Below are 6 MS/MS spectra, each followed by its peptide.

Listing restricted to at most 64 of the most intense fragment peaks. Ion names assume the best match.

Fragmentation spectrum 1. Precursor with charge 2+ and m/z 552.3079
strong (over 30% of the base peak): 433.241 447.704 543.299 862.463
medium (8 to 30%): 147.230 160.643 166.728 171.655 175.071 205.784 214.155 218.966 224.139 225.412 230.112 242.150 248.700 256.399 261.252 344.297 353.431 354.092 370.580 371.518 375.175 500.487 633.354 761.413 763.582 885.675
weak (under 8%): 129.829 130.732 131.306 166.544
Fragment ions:
m/z 862.463: y8
m/z 433.241: y4
m/z 543.299: p-H2O++
m/z 633.354: y6
m/z 761.413: y7
m/z 214.155: a2
m/z 224.139: b2-H2O
m/z 242.150: b2
m/z 230.112: internal-TQ
What it could be:
1. QLTQTVGQTK (0.90)
Chemical formula: C46H82N14O17 | Precursor error: +2.7 ppm | Cleavages seen: 4 of 9 | Residues whose order the peaks leave open: Q1-L2, T5-V6, G7-K10

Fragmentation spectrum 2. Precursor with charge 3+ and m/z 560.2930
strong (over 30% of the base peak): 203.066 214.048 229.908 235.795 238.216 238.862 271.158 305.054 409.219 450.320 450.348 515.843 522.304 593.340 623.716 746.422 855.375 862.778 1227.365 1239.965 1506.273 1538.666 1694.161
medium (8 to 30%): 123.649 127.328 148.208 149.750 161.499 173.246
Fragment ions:
m/z 522.304: y4
m/z 593.340: y5
m/z 409.219: y3
m/z 203.066: b2
What it could be:
1. SDAISEALDALAIFSR (0.90)
Chemical formula: C73H119N19O26 | Precursor error: -0.1 ppm | Cleavages seen: 4 of 15 | Residues whose order the peaks leave open: S1-D2, A3-L11, F14-R16

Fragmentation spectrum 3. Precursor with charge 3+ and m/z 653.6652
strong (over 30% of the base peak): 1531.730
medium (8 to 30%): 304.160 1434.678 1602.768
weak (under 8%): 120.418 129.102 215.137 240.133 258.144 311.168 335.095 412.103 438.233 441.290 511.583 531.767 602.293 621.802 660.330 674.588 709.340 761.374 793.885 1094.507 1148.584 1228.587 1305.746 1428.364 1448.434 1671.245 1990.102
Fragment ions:
m/z 1531.730: y13
m/z 1434.678: y12
m/z 1602.768: y14
m/z 304.160: y2
m/z 240.133: b3-H2O
m/z 258.144: b3
m/z 761.374: y6
m/z 660.330: y5
m/z 1094.507: y9
m/z 215.137: internal-TL
m/z 438.233: internal-PPDK
What it could be:
1. GTVVAPPDKFGETLQDER (0.90)
Chemical formula: C85H135N23O30 | Precursor error: -0.4 ppm | Cleavages seen: 8 of 17 | Residues whose order the peaks leave open: G1-V3, P7-K9, F10-E12, L14-D16, E17-R18

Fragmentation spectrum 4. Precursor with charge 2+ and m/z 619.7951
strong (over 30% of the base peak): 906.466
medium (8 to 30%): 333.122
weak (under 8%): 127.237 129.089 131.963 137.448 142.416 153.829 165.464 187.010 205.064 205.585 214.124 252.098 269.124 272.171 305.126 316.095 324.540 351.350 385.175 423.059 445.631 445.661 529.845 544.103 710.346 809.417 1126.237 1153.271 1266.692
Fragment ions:
m/z 906.466: y8
m/z 333.122: b3
m/z 316.095: b3-NH3
m/z 809.417: y7
m/z 710.346: y6
m/z 269.124: b3-CH4SO
m/z 205.064: b2
m/z 305.126: a3
What it could be:
1. M[Oxidation]GQPVETAFSR (0.90)
Chemical formula: C52H83N15O18S | Precursor error: -0.4 ppm | Cleavages seen: 4 of 10 | Residues whose order the peaks leave open: M1-G2, E6-R11

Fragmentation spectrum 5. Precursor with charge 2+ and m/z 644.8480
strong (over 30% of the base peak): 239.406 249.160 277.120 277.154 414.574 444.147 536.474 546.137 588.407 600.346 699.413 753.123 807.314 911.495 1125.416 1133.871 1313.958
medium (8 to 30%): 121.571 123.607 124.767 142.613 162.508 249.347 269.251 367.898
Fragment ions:
m/z 911.495: y8
m/z 699.413: y6
m/z 249.160: a2
m/z 600.346: y5
m/z 277.154: b2
What it could be:
1. YITPDVPQLSR (0.90)
Chemical formula: C58H93N15O18 | Precursor error: -0.7 ppm | Cleavages seen: 4 of 10 | Residues whose order the peaks leave open: Y1-I2, P4-D5, P7-R11

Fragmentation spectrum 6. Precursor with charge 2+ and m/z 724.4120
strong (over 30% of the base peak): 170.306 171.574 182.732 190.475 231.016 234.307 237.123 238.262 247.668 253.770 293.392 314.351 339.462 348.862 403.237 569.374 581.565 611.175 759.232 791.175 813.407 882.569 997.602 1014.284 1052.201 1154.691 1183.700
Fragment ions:
m/z 1183.700: y11
m/z 997.602: y9
m/z 882.569: y8
m/z 569.374: y5
m/z 237.123: a2
What it could be:
1. TYSVDSLLPALLR (0.90)
Chemical formula: C66H110N16O20 | Precursor error: +0.8 ppm | Cleavages seen: 4 of 12 | Residues whose order the peaks leave open: T1-Y2, S3-V4, S6-L8, P9-R13

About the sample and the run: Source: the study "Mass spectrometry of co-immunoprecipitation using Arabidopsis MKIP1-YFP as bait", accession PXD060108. The sample originates from Arabidopsis thaliana. Soluble leaf proteins immunoprecipitated with anti-YFP µMACS beads; TCA precipitation, microwave trypsin digestion, optional Phoenix cleanup; nanoAcquity C18 90-min gradient, Q Exactive DDA top12 HCD; MaxQuant. The protease used was trypsin. Instrument: Q Exactive. These are deconvoluted peaks, so an ion of higher charge, the precursor included, can appear at its 1+ m/z.